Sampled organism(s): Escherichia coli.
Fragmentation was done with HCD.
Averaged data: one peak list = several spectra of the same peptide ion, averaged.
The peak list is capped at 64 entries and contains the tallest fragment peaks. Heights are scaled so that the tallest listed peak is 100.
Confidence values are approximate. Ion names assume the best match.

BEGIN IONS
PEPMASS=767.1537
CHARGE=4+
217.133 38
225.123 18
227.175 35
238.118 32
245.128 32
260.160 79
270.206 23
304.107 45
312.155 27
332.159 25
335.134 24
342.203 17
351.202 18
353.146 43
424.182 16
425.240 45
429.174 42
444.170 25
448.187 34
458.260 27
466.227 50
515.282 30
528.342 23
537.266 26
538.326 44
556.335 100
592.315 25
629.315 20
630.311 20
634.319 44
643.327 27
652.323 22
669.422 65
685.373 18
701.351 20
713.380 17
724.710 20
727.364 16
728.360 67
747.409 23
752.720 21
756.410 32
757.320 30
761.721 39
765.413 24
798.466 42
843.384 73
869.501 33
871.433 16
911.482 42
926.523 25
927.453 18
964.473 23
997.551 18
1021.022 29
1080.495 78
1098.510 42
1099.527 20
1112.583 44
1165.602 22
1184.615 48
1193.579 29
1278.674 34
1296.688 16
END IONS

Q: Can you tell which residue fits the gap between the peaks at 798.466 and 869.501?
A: The spacing of 71.035 matches alanine (A), whose residue mass is 71.037.

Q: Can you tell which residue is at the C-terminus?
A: Q = glutamine.

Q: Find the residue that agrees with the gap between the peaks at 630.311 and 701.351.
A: Gap: 71.040 | Match: alanine (A) | Residue mass: 71.037

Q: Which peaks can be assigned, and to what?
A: 260.16 [y2 +IQ], 458.26 [y4 +PT], 515.28 [y5 +G], 630.31 [y6 +D], 701.35 [y7 +A], 911.48 [y9 +PL], 227.18 [b2 +II], 342.20 [b3 +D], 556.34 [b5 +TL], 669.42 [b6 +I], 798.47 [b7 +E], 869.50 [b8 +A], 926.52 [b9 +G], 997.55 [b10 +A], 1112.58 [b11 +D], 1296.69 [b13 +AL], 425.24 [b4-H2O], 538.33 [b5-H2O], 1165.60 [b12-H2O], 1278.67 [b13-H2O], 528.34 [a5], 332.16 [int. PFS]

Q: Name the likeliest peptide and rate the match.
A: IIDTLIEAGADALELGIPFSDPLADGPTIQ (prob. 0.99)

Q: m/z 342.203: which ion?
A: You are looking at b3 at m/z 342.203, which corresponds to the first 3 residues (IID), charge 1+.

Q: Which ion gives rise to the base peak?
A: It is b5 at m/z 556.335: the first 5 residues (IIDTL), charge 1+.

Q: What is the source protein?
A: Tryptophan synthase alpha chain (trpA, P0A877), residues 36 to 65.

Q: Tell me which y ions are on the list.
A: y2, y4, y5, y6, y7 and y9.